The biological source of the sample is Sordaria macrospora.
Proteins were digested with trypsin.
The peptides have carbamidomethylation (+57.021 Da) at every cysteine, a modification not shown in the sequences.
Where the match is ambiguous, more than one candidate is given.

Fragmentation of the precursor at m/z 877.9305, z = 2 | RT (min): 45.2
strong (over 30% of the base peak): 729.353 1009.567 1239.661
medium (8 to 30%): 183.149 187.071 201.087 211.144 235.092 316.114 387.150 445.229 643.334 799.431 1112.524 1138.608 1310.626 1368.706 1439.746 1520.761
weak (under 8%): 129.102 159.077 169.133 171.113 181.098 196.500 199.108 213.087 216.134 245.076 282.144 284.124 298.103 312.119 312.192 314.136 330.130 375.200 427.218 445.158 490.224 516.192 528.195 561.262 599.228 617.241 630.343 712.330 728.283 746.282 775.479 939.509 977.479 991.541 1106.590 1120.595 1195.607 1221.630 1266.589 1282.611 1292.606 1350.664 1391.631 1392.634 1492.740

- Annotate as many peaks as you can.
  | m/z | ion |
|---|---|
| 159.08 | a2 |
| 171.11 | int(PT-CO) |
| 181.10 | int(PT-H2O) |
| 183.15 | int(PL-CO) |
| 187.07 | b2 |
| 199.11 | int(PT) |
| 201.09 | int(EA) |
| 211.14 | int(PL) |
| 235.09 | y2 |
| 245.08 | int(DE) |
| 298.10 | b3-H2O |
| 312.12 | int(EAE-H2O) |
| 312.19 | int(TPI) |
| 316.11 | b3 |
| 330.13 | int(EAE) |
| 387.15 | b4 |
| 427.22 | y4-H2O |
| 445.16 | int(DEAE) |
| 445.23 | y4 |
| 516.19 | b5 |
| 599.23 | b6-H2O |
| 617.24 | b6 |
| 643.33 | y6 |
| 746.28 | b7 |
| 799.43 | y7 |
| 1009.57 | y9 |
| 1112.52 | b10 |
| 1120.60 | y10-H2O |
| 1138.61 | y10 |
| 1239.66 | y11 |
| 1292.61 | b12-H2O |
| 1310.63 | b12 |
| 1368.71 | y12 |
| 1439.75 | y13 |
| 1520.76 | b14 |

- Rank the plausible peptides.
  ADEAETEPLRPTPITD
Posterior probability: 99%

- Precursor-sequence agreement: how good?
  The theoretical m/z is 877.9258, which gives an error of +5.4 ppm.

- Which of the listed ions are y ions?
  y2, y4, y6, y7, y9, y10, y11, y12 and y13.

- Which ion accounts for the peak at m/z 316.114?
  Assignment for m/z 316.114: b3, i.e. the first 3 residues (ADE), charge 1+.